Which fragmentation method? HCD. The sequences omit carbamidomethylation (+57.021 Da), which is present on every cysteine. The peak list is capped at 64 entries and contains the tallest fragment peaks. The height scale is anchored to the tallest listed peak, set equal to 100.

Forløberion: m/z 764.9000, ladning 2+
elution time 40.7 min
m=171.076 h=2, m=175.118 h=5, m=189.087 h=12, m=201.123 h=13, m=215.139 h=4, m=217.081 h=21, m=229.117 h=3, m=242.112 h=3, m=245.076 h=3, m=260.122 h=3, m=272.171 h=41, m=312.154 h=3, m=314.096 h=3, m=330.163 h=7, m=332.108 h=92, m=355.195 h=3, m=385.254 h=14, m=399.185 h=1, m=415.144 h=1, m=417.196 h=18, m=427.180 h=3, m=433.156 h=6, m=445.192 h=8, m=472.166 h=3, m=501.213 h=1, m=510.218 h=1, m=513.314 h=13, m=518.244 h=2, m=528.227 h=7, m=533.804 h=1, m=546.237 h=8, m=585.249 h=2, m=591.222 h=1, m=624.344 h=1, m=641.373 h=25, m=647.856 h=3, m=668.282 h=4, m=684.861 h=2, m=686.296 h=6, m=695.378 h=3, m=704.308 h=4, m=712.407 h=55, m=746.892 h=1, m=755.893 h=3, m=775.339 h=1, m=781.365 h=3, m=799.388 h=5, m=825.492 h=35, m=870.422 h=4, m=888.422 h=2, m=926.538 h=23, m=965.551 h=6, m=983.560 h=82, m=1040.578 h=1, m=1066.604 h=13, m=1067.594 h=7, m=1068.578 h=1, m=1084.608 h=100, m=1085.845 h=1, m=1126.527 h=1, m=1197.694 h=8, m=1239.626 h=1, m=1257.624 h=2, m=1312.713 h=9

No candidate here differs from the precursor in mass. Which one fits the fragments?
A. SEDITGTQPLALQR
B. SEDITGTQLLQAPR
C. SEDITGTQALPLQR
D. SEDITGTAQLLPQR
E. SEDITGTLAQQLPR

Option E: SEDITGTLAQQLPR. Per candidate, the matched b and y ions number 12 for A, 14 for B, 13 for C, 14 for D and 19 for E.

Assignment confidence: confident, 99%
Peaks accounted for: 175.118 y1 | 189.087 a2 | 201.123 internal-DI-CO | 215.139 internal-IT | 217.081 b2 | 229.117 internal-DI | 242.112 internal-TGT-H2O | 245.076 internal-ED | 260.122 internal-TGT | 272.171 y2 | 312.154 internal-DIT-H2O | 314.096 b3-H2O | 330.163 internal-DIT | 332.108 b3 | 385.254 y3 | 417.196 a4 | 427.180 b4-H2O | 445.192 b4 | 513.314 y4 | 518.244 a5 | 528.227 b5-H2O | 533.804 y10-H2O^2+ | 546.237 b5 | 585.249 b6-H2O | 624.344 y5-NH3 | 641.373 y5 | 647.856 y12-H2O^2+ | 686.296 b7-H2O | 695.378 y6-NH3 | 704.308 b7 | 712.407 y6 | 755.893 p-H2O^2+ | 799.388 b8-H2O | 825.492 y7 | 870.422 b9-H2O | 888.422 b9 | 926.538 y8 | 965.551 y9-H2O | 983.560 y9 | 1066.604 y10-H2O | 1084.608 y10 | 1126.527 b11-H2O | 1197.694 y11 | 1239.626 b12-H2O | 1257.624 b12 | 1312.713 y12